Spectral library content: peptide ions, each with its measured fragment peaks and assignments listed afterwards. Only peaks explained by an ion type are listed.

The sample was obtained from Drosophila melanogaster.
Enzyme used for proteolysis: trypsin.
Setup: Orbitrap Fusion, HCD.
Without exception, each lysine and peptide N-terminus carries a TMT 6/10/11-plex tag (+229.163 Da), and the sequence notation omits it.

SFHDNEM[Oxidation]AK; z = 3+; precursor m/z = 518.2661
230.170: 92% tag ion,
289.162: 13% y3-NH3(2+),
301.168: 36% b3(2+),
317.202: 26% b1,
358.682: 73% b4(2+),
376.276: 76% y1,
415.703: 48% b5(2+),
436.276: 25% a2,
447.313: 92% y2,
464.271: 100% b2,
471.711: 16% b6-NH3(2+),
480.224: 25% b6(2+),
530.350: 53% y3-CH4SO,
573.335: 17% a3,
601.330: 21% b3,
659.393: 18% y4-CH4SO,
716.357: 24% b4
Estimated probability: 0.99

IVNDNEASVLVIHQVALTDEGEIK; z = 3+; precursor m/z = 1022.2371
230.170: 100% tag ion,
251.150: 23% int. IH,
266.124: 48% int. HQ,
315.259: 25% a1,
343.254: 49% b1,
376.275: 96% y1,
379.208: 24% int. IHQ,
442.322: 37% b2,
489.359: 61% y2,
556.365: 20% b3,
671.392: 61% b4,
675.423: 61% y4,
785.434: 41% b5,
804.466: 76% y5,
817.459: 24% b13(2+),
881.488: 40% b14(2+),
914.478: 57% b6,
919.493: 48% y6,
985.515: 48% b7,
1020.541: 85% y7,
1054.536: 97% b8-H2O,
1072.546: 80% b8,
1133.624: 56% y8,
1153.604: 35% b9-H2O,
1171.615: 86% b9,
1204.661: 92% y9,
1284.699: 90% b10,
1303.730: 61% y10,
1383.767: 73% b11,
1431.788: 29% y11,
1496.850: 36% b12,
1568.847: 22% y12
Estimated probability: 0.99

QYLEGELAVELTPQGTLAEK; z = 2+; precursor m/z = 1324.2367
226.118: 7% int. PQ,
230.170: 89% tag ion,
300.155: 8% int. LEG,
330.233: 30% a1,
358.228: 70% b1,
376.275: 52% y1,
384.187: 8% int. TPQG,
493.297: 18% a2,
505.318: 34% y2,
521.291: 76% b2,
576.355: 40% y3,
606.380: 13% a3,
634.375: 45% b3,
689.439: 21% y4,
735.423: 15% a4,
763.418: 59% b4,
790.487: 12% y5,
820.440: 25% b5,
847.508: 32% y6,
921.487: 23% a6,
949.482: 78% b6,
1034.570: 8% a7,
1062.565: 55% b7,
1072.618: 100% y8,
1133.602: 59% b8,
1173.666: 21% y9,
1232.670: 27% b9,
1286.753: 10% y10,
1361.712: 24% b10,
1362.715: 25% b10 iso1,
1415.790: 10% y11,
1416.794: 10% y11 iso1,
1474.800: 8% b11,
1475.800: 13% b11 iso1,
1575.845: 7% b12,
1576.846: 11% b12 iso1
Estimated probability: 0.99

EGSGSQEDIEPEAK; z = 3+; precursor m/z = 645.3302
199.108: 14% int. EP-CO,
227.103: 11% int. EP,
230.171: 47% tag ion,
337.208: 21% y4(2+),
359.214: 10% b1,
376.276: 45% y1,
416.235: 6% b2,
447.314: 62% y2,
503.268: 13% b3,
558.347: 9% y3-H2O,
560.290: 28% b4,
576.357: 38% y3,
619.327: 9% a5,
629.312: 14% b5-H2O,
647.321: 28% b5,
673.410: 100% y4,
747.386: 8% a6,
775.381: 23% b6,
784.444: 8% y5-H2O,
802.454: 9% y5,
904.425: 10% b7,
1019.452: 74% b8
Estimated probability: 0.99

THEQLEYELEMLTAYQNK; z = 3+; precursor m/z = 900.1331
136.076: 26% Y immonium,
230.170: 90% tag ion,
243.134: 14% int. LE,
293.113: 15% int. EY,
363.192: 54% b4(2+),
376.275: 51% y1,
419.734: 29% b5(2+),
468.277: 14% b2,
484.256: 96% b6(2+),
490.318: 53% y2,
565.787: 41% b7(2+),
597.319: 22% b3,
601.350: 16% y3-NH3,
618.377: 40% y3,
630.309: 100% b8(2+),
686.851: 19% b9(2+),
687.352: 21% b9(2+) iso1,
725.378: 31% b4,
751.372: 19% b10(2+),
781.440: 53% y4,
838.462: 26% b5,
852.478: 30% y5,
953.525: 34% y6,
967.504: 49% b6,
1066.609: 13% y7,
1130.568: 15% b7,
1259.609: 20% b8
Estimated probability: 0.99